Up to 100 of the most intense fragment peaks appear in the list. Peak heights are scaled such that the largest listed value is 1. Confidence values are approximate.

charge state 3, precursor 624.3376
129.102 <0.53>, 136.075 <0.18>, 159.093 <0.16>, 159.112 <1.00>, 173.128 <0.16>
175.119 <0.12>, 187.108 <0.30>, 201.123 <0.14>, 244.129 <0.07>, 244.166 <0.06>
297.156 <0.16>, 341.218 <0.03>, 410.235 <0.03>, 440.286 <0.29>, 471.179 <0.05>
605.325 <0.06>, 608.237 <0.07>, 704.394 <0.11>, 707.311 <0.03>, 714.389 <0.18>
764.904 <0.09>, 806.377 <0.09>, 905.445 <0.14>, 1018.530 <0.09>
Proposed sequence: SVGVTPAQLLVVVHHADE
P(correct): 99%
Mods: none
Calculated monoisotopic mass: 1869.9949 Da
Precursor error: -2.1 ppm
Share of listed intensity explained: 63%
Cleavages seen: 10 of 17
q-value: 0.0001
Species: Pseudomonas putida
Annotation:
159.112: a(2)
173.128: int(VT-CO)
187.108: b(2)
201.123: int(VT)
244.129: b(3)
297.156: int(PAQ)
410.235: int(PAQL)
471.179: y(4)
608.237: y(5)
707.311: y(6)
714.389: y(13)^2
764.904: y(14)^2
806.377: y(7)
905.445: y(8)
1018.530: y(9)

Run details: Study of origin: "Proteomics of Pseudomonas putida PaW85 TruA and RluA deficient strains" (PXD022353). organism=Pseudomonas putida KT2440. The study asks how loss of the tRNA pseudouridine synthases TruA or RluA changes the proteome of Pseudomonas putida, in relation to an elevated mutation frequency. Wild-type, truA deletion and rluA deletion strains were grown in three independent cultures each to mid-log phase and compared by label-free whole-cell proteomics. Sample conditions: strain: PaW85 (KT2440 isogenic); material: whole cells; genotype: rluA deletion; medium: M9 glucose + casamino acids; time: mid-log phase. Enzyme used for proteolysis: trypsin. Acquisition instrument: LTQ Orbitrap XL.